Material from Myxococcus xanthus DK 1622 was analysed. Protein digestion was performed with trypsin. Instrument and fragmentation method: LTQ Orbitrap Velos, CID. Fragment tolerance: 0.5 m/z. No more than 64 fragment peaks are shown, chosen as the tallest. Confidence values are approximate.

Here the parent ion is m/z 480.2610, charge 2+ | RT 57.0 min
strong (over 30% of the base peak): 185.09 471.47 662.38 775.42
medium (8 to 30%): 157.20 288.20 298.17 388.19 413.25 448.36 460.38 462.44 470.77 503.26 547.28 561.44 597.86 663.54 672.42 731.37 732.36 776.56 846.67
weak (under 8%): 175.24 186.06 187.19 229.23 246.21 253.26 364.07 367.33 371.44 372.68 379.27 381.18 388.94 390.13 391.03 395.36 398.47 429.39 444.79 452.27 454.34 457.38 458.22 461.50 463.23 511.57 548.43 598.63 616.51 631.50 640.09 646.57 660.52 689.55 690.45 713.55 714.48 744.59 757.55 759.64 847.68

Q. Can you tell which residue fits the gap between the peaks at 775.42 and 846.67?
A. Gap: 71.25 | Match: alanine (A) | Residue mass: 71.04

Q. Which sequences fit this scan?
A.
#1 LALDSGDLR 0.99

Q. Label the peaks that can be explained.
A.
m/z 157.20: a2 or y1-H2O
m/z 175.24: y1
m/z 185.09: b2
m/z 288.20: y2
m/z 298.17: b3
m/z 388.19: y7 2+
m/z 395.36: b4-H2O
m/z 413.25: b4
m/z 460.38: y4
m/z 461.50: y4 iso1
m/z 471.47: precursor-H2O 2+
m/z 547.28: y5
m/z 548.43: y5 iso1
m/z 662.38: y6
m/z 663.54: y6 iso1
m/z 672.42: b7
m/z 775.42: y7
m/z 776.56: y7 iso1
m/z 846.67: y8
m/z 847.68: y8 iso1

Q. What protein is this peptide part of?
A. 4-hydroxy-tetrahydrodipicolinate reductase (dapB, Q1CZV9), residues 20 to 28.